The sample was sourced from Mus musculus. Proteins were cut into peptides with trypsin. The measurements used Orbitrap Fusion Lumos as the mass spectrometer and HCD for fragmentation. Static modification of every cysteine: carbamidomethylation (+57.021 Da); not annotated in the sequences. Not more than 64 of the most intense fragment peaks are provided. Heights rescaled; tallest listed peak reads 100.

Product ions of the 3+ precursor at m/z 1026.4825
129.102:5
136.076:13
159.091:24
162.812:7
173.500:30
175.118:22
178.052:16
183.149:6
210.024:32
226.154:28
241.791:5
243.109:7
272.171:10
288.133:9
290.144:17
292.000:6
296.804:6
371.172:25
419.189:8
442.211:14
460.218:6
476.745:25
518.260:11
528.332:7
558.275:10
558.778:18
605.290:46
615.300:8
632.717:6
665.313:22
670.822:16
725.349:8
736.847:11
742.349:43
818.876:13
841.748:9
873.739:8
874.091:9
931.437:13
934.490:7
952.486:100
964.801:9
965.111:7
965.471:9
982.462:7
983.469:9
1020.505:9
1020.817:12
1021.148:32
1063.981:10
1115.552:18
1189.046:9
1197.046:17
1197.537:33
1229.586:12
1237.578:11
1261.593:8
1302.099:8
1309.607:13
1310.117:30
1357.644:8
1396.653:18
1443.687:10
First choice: WTTAPKPTMADELYDQNYPIHSVEDR
How sure: confident
Mods: none
Molecular formula: C136H201N35O45S
Theoretical neutral mass: 3076.4237 Da
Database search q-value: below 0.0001
Protein match: Glycine amidinotransferase, mitochondrial (Gatm, Q9D964)
Location: 210-235
Order not fixed by the main ion series: W1-T2, T3-A4, P5-K6, P7-E12, L13-Y14, P19-I20
Peaks accounted for: 136.076 immonium Y, 159.091 immonium W, 175.118 y1, 226.154 internal-PK, 243.109 internal-QN, 288.133 b2, 290.144 y2, 371.172 b3-H2O, 419.189 y3, 442.211 b4-H2O, 460.218 b4, 476.745 y8++, 518.260 y4, 558.275 y9++, 605.290 y5, 615.300 y10++, 665.313 b12++, 670.822 y11-NH3++, 736.847 y12++, 742.349 y6, 934.490 y8-H2O, 952.486 y8, 1020.817 parent-NH3+++, 1021.148 parent-NH3+++ M+1, 1115.552 y9, 1197.046 y20++, 1197.537 y20++ M+1, 1229.586 y10, 1309.607 y22++, 1310.117 y22++ M+1, 1357.644 y11